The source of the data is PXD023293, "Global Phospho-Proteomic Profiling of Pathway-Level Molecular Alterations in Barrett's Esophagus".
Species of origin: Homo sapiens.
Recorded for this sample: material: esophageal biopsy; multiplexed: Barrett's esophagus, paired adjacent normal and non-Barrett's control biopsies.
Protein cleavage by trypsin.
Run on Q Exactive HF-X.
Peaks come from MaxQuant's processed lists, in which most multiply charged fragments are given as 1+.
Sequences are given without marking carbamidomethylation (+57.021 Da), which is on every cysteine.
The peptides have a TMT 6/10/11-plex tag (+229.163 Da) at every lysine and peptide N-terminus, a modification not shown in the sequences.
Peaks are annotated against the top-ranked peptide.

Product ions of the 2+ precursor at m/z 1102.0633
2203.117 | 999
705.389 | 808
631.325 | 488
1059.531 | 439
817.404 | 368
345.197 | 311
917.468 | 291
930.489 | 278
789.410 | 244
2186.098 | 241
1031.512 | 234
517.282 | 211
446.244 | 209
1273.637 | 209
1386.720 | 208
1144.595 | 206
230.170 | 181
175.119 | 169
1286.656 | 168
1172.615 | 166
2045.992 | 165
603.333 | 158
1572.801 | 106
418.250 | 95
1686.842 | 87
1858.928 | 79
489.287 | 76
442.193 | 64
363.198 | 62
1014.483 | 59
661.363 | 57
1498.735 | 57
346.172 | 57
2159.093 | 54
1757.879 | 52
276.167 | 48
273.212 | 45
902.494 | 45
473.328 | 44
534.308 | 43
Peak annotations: {"y1 +R": 175.119, "y2 +T": 276.167, "y3 +S": 363.198, "y7": 705.389, "y9 +PD": 917.468, "y10 +N": 1031.512, "y11 +I": 1144.595, "y12 +E": 1273.637, "y13 +L": 1386.720, "y14 +W": 1572.801, "y15 +N": 1686.842, "y16 +A": 1757.879, "y17 +T": 1858.928, "b1 +D": 345.197, "b2 +T": 446.244, "b3 +A": 517.282, "b4 +N": 631.325, "b5 +W": 817.404, "b6 +L": 930.489, "b7 +E": 1059.531, "b8 +I": 1172.615, "b9 +N": 1286.656, "b11 +PD": 1498.735, "y3-NH3": 346.172, "y10-NH3": 1014.483, "a2": 418.250, "a3": 489.287, "a4": 603.333, "a5": 789.410, "a6": 902.494, "parent": 2203.117, "internal-PDTGA": 442.193, "cleaved tag": 230.170}
Candidate sequences:
1) DTANWLEINPDTGAISTR (99%)
Calculated mass: 2202.1120 Da
Intensity explained: 92%
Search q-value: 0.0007
Protein: Cadherin-1 (CDH1, P12830)
Protein positions: 528-545
Organism: Homo sapiens
Residues whose order the peaks leave open: P10-D11, T12-I15